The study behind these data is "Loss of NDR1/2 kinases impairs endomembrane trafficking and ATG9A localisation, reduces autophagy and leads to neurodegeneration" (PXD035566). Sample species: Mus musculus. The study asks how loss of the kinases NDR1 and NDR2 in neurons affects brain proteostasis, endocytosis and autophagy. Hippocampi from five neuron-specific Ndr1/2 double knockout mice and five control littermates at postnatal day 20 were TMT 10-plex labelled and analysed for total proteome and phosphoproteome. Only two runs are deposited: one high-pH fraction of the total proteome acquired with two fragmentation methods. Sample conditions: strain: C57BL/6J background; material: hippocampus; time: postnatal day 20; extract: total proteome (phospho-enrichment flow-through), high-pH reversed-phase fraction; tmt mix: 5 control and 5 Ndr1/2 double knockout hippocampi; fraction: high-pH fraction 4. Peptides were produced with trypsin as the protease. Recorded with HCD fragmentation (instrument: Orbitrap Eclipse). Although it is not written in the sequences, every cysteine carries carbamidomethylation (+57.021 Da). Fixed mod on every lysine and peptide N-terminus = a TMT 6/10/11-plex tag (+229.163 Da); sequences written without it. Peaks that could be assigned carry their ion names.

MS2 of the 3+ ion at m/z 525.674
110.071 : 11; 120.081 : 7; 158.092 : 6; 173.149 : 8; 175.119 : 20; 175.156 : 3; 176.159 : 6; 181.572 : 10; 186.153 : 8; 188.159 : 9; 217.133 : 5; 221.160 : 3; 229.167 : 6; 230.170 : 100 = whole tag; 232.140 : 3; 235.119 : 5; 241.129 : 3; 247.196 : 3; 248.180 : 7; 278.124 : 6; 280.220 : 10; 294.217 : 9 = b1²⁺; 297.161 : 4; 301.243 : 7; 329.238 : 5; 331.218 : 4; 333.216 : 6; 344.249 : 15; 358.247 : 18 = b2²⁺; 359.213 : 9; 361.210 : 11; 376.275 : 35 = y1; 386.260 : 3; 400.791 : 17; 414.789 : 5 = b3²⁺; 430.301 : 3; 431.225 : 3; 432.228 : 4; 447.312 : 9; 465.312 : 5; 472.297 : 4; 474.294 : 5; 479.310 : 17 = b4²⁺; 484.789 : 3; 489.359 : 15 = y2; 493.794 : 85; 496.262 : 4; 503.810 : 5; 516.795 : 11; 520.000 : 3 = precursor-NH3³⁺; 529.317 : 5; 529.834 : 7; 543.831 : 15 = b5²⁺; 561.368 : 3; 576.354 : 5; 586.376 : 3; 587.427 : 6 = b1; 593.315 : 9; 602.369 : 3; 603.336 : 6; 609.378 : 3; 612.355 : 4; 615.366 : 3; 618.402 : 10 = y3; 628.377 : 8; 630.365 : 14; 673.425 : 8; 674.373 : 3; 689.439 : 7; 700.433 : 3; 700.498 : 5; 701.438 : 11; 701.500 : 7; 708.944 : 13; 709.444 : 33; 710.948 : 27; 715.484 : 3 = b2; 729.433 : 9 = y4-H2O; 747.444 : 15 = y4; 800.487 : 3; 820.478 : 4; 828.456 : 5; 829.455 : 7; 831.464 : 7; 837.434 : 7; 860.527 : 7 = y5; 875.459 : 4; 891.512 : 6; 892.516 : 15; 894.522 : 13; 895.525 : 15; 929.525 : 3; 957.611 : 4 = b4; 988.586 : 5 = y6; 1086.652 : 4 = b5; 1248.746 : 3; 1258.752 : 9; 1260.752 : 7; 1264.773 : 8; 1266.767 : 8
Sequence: KQIEELK
Posterior probability: 95%
Not ruled out: none found
Modifications: only the fixed ones; Chemical formula: C63[13C]12H130N13[15N]3O19; Intensity explained: 29%; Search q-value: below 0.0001; Observed mass: 1574.000 Da